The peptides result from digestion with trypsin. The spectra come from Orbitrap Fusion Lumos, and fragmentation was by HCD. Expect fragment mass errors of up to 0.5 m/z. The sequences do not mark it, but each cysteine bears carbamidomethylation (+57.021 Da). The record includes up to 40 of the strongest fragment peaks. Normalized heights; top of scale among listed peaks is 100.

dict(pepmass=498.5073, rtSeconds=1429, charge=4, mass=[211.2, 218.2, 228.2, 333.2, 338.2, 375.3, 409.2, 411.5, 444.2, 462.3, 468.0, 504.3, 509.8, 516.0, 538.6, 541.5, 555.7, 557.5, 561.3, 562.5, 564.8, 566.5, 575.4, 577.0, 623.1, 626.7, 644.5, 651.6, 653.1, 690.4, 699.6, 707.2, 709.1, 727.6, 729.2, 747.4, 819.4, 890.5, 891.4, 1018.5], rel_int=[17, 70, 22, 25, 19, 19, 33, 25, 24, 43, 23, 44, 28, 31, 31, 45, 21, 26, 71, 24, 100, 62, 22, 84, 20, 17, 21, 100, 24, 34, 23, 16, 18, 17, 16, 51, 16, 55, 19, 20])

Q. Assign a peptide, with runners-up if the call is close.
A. {"ARFEGEGLLKADELEDAK": "99%"}

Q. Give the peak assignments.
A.
mz,ion
218.2,y2
333.2,y3
462.3,y4
575.4,y5
819.4,y7
890.5,y8
1018.5,y9
509.8,y9(2+)
566.5,y10(2+)
623.1,y11(2+)
651.6,y12(2+)
228.2,b2
375.3,b3
504.3,b4
561.3,b5
690.4,b6
747.4,b7
644.5,b12(2+)
709.1,b13(2+)
444.2,y4-H2O
211.2,b2-NH3
557.5,y10-H2O(2+) or y5-H2O
562.5,b5 isotope
891.4,y8 isotope